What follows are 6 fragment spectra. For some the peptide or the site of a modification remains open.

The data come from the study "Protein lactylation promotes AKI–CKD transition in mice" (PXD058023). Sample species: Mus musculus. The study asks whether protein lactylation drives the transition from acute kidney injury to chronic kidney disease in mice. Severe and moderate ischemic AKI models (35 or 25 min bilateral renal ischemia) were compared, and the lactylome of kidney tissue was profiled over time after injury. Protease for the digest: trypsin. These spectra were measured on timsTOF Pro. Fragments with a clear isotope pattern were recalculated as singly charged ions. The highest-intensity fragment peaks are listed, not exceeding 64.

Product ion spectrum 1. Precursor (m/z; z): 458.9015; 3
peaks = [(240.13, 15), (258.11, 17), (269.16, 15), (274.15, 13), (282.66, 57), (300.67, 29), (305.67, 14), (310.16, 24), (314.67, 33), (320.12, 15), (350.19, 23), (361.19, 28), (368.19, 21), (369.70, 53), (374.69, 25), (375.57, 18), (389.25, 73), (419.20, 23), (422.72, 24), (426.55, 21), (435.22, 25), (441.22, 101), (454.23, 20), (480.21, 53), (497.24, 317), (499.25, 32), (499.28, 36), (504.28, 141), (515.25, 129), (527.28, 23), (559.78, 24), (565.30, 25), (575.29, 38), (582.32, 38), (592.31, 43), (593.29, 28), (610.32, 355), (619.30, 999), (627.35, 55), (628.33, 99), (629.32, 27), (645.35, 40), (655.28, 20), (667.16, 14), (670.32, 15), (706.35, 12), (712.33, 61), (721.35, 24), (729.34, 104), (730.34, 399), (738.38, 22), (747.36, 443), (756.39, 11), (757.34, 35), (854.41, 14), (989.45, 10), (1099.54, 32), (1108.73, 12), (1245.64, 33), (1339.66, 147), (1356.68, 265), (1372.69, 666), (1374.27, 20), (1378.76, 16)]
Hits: {"EKQELQDDK[hydroxyisobutyryl]R": "90%"}
PTMs: hydroxyisobutyrylation on K9; Formula: C56H95N17O23; Error: +2.9 ppm; From protein: Nucleoprotein TPR (Tpr, F6ZDS4); Precursor neutral mass: 1373.683 Da
Identified fragments:
389.25 → y2
504.28 → y3
619.30 → y4
310.16 → y4^2
747.36 → y5
1245.64 → y9
515.25 → b4
628.33 → b5
314.67 → b5^2
756.39 → b6
729.34 → y5-H2O
730.34 → y5-NH3
1099.54 → y8-H2O
240.13 → b2-H2O
368.19 → b3-H2O
497.24 → b4-H2O
610.32 → b5-H2O
738.38 → b6-H2O
499.25 → int. QELQ
499.28 → int. KQEL

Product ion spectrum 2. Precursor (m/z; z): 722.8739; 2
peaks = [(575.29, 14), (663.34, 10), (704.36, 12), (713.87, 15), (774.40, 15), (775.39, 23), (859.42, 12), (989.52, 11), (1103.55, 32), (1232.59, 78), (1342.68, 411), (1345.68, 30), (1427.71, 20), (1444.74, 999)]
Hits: {"VIEDK[hydroxyisobutyryl]AQHYQK": "40%", "something unlisted": "60%"}
Precursor neutral mass: 1443.733 Da
Identified fragments:
575.29 → y4
774.40 → y6
1103.55 → y8
1232.59 → y9
1345.68 → y10
989.52 → b8-H2O
713.87 → precursor-H2O^2
1444.74 → precursor

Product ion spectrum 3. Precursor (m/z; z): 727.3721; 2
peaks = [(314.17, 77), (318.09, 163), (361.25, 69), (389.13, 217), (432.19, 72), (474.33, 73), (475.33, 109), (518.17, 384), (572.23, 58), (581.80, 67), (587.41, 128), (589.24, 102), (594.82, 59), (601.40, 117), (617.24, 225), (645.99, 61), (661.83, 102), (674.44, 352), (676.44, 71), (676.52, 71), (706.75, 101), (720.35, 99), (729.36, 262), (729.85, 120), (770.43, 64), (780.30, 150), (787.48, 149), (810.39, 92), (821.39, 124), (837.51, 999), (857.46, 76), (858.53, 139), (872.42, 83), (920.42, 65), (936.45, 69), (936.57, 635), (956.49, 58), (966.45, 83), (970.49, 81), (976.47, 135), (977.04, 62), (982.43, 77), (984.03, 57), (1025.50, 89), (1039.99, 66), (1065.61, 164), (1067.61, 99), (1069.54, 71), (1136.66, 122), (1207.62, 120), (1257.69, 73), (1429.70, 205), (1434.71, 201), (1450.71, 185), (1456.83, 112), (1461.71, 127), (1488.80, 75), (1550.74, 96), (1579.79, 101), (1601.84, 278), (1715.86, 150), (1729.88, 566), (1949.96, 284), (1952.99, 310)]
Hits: {"DSDAEVYSIIK[hydroxyisobutyryl]K": "85%", "DSDAEVYSIIKK[hydroxyisobutyryl]": "5%"}
These differ only in where the modification sits.
PTMs: hydroxyisobutyrylation on K11; Formula: C64H104N14O24; Error: -3.5 ppm; From protein: Serine hydroxymethyltransferase, cytosolic (Shmt1, P50431); Precursor neutral mass: 1452.730 Da
Identified fragments for the leading candidate:
361.25 → y2
474.33 → y3
587.41 → y4
674.44 → y5
837.51 → y6
936.57 → y7
1065.61 → y8
1136.66 → y9
318.09 → b3
389.13 → b4
518.17 → b5
617.24 → b6
780.30 → b7

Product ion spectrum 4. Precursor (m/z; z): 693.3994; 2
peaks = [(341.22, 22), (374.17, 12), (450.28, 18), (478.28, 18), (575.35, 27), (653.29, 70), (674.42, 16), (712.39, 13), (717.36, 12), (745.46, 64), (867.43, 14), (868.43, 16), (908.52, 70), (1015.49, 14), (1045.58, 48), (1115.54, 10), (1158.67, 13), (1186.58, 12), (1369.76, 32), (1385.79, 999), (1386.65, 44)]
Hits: {"LNLHYAVVSK[hydroxyisobutyryl]R": "85%", "something unlisted": "15%"}
PTMs: hydroxyisobutyrylation on K10; Formula: C63H104N18O17; Error: +1.1 ppm; From protein: Glutamine--tRNA ligase (Qars1, Q8BML9); Precursor neutral mass: 1384.784 Da
Identified fragments:
575.35 → y4
674.42 → y5
745.46 → y6
908.52 → y7
1045.58 → y8
1158.67 → y9
341.22 → b3
478.28 → b4
450.28 → a4
1385.79 → precursor

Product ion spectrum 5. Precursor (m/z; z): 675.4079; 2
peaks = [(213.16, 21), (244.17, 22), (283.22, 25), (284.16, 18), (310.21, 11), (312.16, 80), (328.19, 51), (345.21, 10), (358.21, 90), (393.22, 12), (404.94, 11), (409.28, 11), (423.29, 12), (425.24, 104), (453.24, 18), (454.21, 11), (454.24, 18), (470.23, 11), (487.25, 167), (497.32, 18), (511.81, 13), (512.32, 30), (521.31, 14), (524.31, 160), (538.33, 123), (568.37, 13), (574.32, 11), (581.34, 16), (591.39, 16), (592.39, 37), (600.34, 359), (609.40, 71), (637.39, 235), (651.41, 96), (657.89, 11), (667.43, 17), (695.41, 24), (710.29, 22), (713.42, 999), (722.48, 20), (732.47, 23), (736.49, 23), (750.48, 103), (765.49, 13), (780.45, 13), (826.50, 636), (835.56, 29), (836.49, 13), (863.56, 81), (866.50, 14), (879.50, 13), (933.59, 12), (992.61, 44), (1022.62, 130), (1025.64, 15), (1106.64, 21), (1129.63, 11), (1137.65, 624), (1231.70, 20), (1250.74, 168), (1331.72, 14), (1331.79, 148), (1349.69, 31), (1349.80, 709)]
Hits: unassigned
Precursor neutral mass: 1348.801 Da

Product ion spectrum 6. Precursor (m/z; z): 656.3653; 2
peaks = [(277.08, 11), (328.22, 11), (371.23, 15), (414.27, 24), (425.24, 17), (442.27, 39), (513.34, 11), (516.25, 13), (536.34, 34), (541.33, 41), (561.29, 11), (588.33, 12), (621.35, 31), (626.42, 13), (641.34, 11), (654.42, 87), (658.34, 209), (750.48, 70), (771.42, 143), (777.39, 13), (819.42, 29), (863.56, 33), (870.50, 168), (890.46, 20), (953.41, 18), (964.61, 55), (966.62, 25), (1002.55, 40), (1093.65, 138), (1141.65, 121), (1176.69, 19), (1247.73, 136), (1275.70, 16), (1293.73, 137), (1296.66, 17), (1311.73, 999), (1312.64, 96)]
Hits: {"AM[Oxidation]ETLK[hydroxyisobutyryl]ILYK": "40%", "something unlisted": "60%"}
Precursor neutral mass: 1310.716 Da
Identified fragments:
536.34 → y4
750.48 → y5
863.56 → y6
964.61 → y7
1093.65 → y8
1002.55 → b8
1176.69 → y9-CH4SO